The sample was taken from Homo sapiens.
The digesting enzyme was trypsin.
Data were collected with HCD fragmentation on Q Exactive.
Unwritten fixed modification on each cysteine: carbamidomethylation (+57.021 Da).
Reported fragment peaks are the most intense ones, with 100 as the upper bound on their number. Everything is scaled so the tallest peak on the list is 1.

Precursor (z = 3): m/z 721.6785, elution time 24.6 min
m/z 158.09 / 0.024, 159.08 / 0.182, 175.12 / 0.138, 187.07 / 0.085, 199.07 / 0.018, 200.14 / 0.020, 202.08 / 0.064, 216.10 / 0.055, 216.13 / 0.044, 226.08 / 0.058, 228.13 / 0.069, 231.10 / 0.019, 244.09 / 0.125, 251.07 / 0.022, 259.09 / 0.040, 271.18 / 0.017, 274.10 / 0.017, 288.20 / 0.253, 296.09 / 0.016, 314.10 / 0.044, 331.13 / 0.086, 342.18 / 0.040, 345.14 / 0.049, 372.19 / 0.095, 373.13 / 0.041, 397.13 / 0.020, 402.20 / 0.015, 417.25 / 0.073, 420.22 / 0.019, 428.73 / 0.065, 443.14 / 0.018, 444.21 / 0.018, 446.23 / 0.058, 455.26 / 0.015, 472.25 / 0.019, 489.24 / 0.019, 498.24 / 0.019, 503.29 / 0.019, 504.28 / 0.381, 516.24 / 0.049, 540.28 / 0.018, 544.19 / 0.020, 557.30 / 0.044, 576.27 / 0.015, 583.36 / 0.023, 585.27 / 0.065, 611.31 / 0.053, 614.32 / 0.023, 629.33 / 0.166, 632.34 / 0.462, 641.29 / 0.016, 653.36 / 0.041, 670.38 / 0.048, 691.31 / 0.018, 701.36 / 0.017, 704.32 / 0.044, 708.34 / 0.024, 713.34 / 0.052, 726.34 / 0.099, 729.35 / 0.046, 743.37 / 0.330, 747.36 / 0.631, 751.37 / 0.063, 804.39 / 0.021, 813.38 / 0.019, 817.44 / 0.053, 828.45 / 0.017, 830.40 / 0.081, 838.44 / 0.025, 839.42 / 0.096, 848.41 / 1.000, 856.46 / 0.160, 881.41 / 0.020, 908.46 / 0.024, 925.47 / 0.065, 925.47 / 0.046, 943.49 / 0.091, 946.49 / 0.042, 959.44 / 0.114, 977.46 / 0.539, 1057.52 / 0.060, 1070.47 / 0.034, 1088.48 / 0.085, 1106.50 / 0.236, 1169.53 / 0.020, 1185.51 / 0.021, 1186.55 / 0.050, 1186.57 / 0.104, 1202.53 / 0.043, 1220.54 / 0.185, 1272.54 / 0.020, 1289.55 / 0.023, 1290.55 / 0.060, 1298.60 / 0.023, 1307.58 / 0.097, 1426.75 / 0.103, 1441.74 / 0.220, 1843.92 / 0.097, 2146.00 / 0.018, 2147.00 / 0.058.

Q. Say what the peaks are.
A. 158.09 = y1-NH3; 159.08 = a2; 175.12 = y1; 187.07 = b2; 200.14 = int NL-CO; 202.08 = int SN; 216.10 = int QS; 216.13 = int SK; 226.08 = int NE-H2O; 228.13 = int NL; 231.10 = int ET; 244.09 = int NE; 259.09 = int EE; 271.18 = y2-NH3; 274.10 = b3; 288.20 = y2; 331.13 = int SNE; 342.18 = int NLN; 345.14 = int TDQ; 372.19 = b7++; 373.13 = int NEE; 402.20 = b4; 417.25 = y3; 420.22 = b8-NH3++; 428.73 = b8++; 444.21 = int LSNE; 455.26 = int NLNL; 472.25 = b9++; 498.24 = b5-H2O; 504.28 = y4; 516.24 = b5; 585.27 = b11-NH3++; 611.31 = b6-H2O; 614.32 = y5-H2O; 629.33 = b6; 632.34 = y5; 726.34 = b7-NH3; 729.35 = y6-H2O; 743.37 = b7; 747.36 = y6; 830.40 = y7-H2O; 838.44 = b8-H2O; 839.42 = b8-NH3; 848.41 = y7; 856.46 = b8; 881.41 = y15++; 925.47 = b9-H2O; 943.49 = b9; 959.44 = y8-H2O; 977.46 = y8; 1057.52 = b10; 1088.48 = y9-H2O; 1106.50 = y9; 1186.57 = b11; 1202.53 = y10-H2O; 1220.54 = y10; 1290.55 = y11-NH3; 1298.60 = b12-NH3

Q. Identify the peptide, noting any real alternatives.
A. DASKNLNLSNEETDQSEIR
Certainty: near certain

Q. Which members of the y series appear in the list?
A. y1, y2, y3, y4, y5, y6, y7, y8, y9, y10 and y15.

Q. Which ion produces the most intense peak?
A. You are looking at y7 at m/z 848.41, which corresponds to the last 7 residues (TDQSEIR), charge 1+.